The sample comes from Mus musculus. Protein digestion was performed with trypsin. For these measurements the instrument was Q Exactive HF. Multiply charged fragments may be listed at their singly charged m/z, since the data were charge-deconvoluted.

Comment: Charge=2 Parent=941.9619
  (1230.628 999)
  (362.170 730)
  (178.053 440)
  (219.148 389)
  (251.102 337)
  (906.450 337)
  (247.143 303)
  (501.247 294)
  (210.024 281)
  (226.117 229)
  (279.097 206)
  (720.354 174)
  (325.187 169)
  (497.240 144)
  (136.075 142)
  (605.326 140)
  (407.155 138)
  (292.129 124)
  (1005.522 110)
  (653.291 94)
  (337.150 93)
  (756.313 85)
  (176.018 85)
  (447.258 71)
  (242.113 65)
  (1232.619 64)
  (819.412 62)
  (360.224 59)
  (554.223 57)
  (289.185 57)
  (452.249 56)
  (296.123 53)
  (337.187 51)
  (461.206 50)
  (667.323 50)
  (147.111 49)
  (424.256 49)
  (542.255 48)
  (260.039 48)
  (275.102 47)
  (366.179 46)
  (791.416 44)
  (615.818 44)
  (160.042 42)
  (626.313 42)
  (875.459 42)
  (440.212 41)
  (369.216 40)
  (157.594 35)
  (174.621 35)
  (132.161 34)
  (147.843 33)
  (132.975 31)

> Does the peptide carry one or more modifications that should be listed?
Nope.

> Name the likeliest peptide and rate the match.
1. FVDYQPQVSVDSASAAAK, 0.99

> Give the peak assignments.
ion	m/z
Imm-Y	136.08
y1	147.11
a2	219.15
internal QP	226.12
b2	247.14
internal DY-CO	251.10
internal DY	279.10
y3	289.19
internal YQ	292.13
internal PQV	325.19
y4	360.22
b3	362.17
internal DYQ	407.16
y5	447.26
y7	605.33
y13^2+	615.82
internal PQVSVD	626.31
b5	653.29
y8	720.35
y9	819.41
y10	906.45
y11	1005.52
y13	1230.63